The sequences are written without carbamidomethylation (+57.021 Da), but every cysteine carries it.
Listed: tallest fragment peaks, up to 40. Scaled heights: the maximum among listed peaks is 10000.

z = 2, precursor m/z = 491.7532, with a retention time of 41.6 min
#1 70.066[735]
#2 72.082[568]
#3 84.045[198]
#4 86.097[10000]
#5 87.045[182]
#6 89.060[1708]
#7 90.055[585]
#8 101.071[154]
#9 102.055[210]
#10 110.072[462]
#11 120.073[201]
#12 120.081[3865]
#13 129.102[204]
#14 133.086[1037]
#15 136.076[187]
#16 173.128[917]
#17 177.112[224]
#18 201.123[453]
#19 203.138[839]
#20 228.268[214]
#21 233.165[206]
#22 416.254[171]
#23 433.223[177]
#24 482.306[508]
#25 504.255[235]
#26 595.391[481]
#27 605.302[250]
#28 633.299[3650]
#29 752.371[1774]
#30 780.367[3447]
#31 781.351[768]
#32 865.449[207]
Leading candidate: RFEAEFLA (prob. 0.98)
Mods: none
Formula: C46H67N11O13
Precursor mass error: -0.1 ppm
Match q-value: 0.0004
Source protein: ATP synthase subunit alpha (atpA, B8H5I2)
Position in protein: 464-471
Taxon: Caulobacter vibrioides
Observed mass: 981.492 Da
Peptide ends: one end was not made by the enzyme
Stretches of unproven order: R1-E3
Identified fragments:
84.045 imm(E-H2O)
86.097 imm(L/I)
90.055 y1
102.055 imm(E)
120.081 imm(F)
203.138 y2
433.223 b3
504.255 b4
605.302 a5
633.299 b5
752.371 a6
780.367 b6

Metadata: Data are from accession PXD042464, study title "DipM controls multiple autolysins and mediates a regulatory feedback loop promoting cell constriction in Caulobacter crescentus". Material from Caulobacter vibrioides was analysed. Sample details: strain: NA1000 derivative; material: cells; extract: anti-FLAG co-immunoprecipitation after formaldehyde crosslinking. The peptides come from proteins digested with trypsin. The measurements used Q Exactive Plus as the mass spectrometer and HCD for fragmentation.